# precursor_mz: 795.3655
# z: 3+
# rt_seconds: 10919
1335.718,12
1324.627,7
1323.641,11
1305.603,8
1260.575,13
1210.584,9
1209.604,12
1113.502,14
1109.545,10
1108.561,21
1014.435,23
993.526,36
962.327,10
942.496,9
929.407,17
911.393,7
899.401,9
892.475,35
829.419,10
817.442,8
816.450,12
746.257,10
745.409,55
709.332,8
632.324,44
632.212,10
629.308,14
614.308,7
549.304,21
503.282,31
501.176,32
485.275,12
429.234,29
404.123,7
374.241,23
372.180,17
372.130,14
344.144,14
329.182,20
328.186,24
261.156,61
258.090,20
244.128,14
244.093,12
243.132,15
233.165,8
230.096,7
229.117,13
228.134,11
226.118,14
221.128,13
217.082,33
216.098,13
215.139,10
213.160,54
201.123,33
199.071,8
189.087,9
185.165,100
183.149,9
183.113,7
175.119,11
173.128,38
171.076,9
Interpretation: IVDTPC[Carbamidomethyl]NEMNTDTFLEEINK as its M+1 isotope
Conf.: fairly high, 90%
PTMs: carbamidomethylation on C6; Molecular formula: C100H159N25O38S2; Matched intensity: 65%; Backbone bonds with an ion: 14 of 19; Protein match: Probable aminopeptidase NPEPL1 (NPEPL1, Q8NDH3); Protein positions: 184-203; Neutral mass: 2383.075 Da (M+1 peak)
Fragment matches: 185.165 a(2)+, 189.087 int. DT-CO, 199.071 int. DT-H2O, 213.160 b(2)+, 215.139 int. LE-CO, 216.098 int. NT, 217.082 int. DT, 228.134 int. IN, 230.096 int. PC[Carbamidomethyl]-CO, 243.132 int. LE, 244.093 int. NE, 244.128 y(2)-NH3+, 258.090 int. PC[Carbamidomethyl], 261.156 y(2)+, 328.186 b(3)+, 374.241 y(3)+, 404.123 int. C[Carbamidomethyl]NE, 429.234 b(4)+, 485.275 y(4)-H2O+, 501.176 int. PC[Carbamidomethyl]NE, 503.282 y(4)+, 632.212 int. PC[Carbamidomethyl]NEM, 632.324 y(5)+, 745.409 y(6)+, 746.257 int. PC[Carbamidomethyl]NEMN, 892.475 y(7)+, 911.393 b(8)-H2O+, 929.407 b(8)+, 993.526 y(8)+, 1108.561 y(9)+, 1209.604 y(10)+, 1323.641 y(11)+

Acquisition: This sample is of Homo sapiens origin. Recorded for this sample: material: cell line; strain: JHOS2. Digestion protease: trypsin. Which fragmentation method? HCD.